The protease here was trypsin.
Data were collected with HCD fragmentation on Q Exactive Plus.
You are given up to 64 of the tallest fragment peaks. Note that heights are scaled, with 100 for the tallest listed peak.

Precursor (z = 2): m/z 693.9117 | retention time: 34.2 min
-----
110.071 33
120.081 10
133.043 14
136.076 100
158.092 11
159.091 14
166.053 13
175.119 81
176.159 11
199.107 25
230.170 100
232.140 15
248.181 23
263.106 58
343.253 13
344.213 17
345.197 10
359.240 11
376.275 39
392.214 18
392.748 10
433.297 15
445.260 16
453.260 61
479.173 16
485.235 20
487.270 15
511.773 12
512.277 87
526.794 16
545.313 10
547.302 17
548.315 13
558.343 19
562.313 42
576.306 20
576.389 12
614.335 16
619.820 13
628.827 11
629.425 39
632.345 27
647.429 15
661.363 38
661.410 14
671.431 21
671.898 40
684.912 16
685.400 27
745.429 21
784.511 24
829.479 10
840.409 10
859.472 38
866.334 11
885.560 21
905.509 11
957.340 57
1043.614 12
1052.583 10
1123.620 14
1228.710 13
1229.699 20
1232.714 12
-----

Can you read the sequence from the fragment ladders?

Precursor at m/z 693.9117 and 2+, hence neutral mass 1385.809 Da.

Stepping through the y ions from the C-terminus, beginning from water plus a proton (19.018):
y1 175.119: +156.101 = R
y? 829.479: +654.360 = a gap (residues unknown)
y? 1043.614: +214.135 = a gap that may be L/I + T (this step gives no order)
Last y ion to MH+: 343.20 = N with the terminal +229.16

b ladder, starting at 1.007 for a proton, read from the N-terminus:
b1 344.213: +343.206 = N with the terminal +229.16
b2 445.260: +101.047 = T
b3 558.343: +113.083 = L/I
b4 671.431: +113.088 = L/I
b5 784.511: +113.080 = L/I
b6 885.560: +101.049 = T

Given the precursor mass, the b ion at 885.560 and the y ion at 175.119 break bonds that are 327.14 apart: a gap (residues unknown)

Result: [+229.1629]-NTLLLT[gap 327.14]R, incomplete where a mass is shown. Leu and Ile weigh the same, so both are written L.

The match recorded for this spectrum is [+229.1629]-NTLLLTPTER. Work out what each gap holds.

327.14 = PTE (calculated 327.143)
The whole peptide comes to 1385.808 Da, against 1385.809 measured.

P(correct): 99%
Peak identities: 158.092 y1-NH3, 175.119 y1, 230.170 cleaved tag, 344.213 b1, 445.260 b2, 485.235 y4-NH3, 558.343 b3, 671.431 b4, 684.912 precursor-H2O^2, 685.400 precursor-NH3^2, 784.511 b5, 829.479 y7, 885.560 b6, 1043.614 y9